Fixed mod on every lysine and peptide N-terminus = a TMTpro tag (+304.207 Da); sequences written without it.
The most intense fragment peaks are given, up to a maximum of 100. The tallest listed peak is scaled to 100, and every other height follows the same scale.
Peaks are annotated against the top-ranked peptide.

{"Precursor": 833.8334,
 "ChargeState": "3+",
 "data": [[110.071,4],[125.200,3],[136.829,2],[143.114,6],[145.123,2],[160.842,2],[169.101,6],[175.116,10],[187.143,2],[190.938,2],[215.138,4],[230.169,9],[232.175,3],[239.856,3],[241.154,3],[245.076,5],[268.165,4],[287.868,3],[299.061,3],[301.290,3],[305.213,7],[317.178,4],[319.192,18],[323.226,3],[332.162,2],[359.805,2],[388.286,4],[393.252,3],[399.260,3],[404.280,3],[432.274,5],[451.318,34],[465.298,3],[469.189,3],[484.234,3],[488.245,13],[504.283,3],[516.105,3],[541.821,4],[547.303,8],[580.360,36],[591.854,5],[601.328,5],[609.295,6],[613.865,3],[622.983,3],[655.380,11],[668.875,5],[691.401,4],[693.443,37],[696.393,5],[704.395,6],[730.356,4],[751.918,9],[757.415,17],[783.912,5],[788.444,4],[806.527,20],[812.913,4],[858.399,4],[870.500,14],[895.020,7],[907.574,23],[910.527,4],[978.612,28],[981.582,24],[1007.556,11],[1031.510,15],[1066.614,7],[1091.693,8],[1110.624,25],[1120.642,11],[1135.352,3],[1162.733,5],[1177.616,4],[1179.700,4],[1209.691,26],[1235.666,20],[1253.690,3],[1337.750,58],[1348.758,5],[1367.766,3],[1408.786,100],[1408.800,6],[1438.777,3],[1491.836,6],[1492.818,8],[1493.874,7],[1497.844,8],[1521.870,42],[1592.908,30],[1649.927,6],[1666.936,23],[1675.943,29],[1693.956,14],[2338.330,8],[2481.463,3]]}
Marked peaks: y1 at 451.318 | y2 at 580.360 | y3 at 693.443 | y4 at 806.527 | y5 at 907.574 | y6 at 978.612 | y7 at 1091.693 | y8 at 1162.733 | b3 at 981.582 | b4 at 1110.624 | b5 at 1209.691 | b6 at 1337.750 | b7 at 1408.786 | b8 at 1521.870 | b9 at 1592.908 | b10 at 1693.956 | b4-NH3(2+) at 547.303 | b9-NH3(2+) at 788.444 | b10-H2O at 1675.943 | b11-H2O(2+) at 895.020 | a8 at 1493.874 | int TL-CO at 187.143 | int TL at 215.138 | int ED at 245.076 | int IATL at 399.260 | tag ion at 305.213
Shortlist:
- KEDEVQAIATLIEK, almost certain, 99%
PTMs: only the fixed ones
Elemental formula: C93[13C]21H194N20[15N]6O34
Monoisotopic mass: 2498.4777 Da
Bond coverage: 11 of 13
Protein: Coiled-coil domain-containing protein 43 (Ccdc43, Q9CR29)
Protein positions: 94-107
Organism: Mus musculus
Observed mass: 2498.478 Da

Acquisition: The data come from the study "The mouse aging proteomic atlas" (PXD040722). Sample origin: Mus musculus. Experimental condition: strain: C57BL/6J; genotype: wild type; mixed in run: ages 6, 15, 24 and 30 months. Digestion: trypsin. Acquired on Orbitrap Fusion Lumos.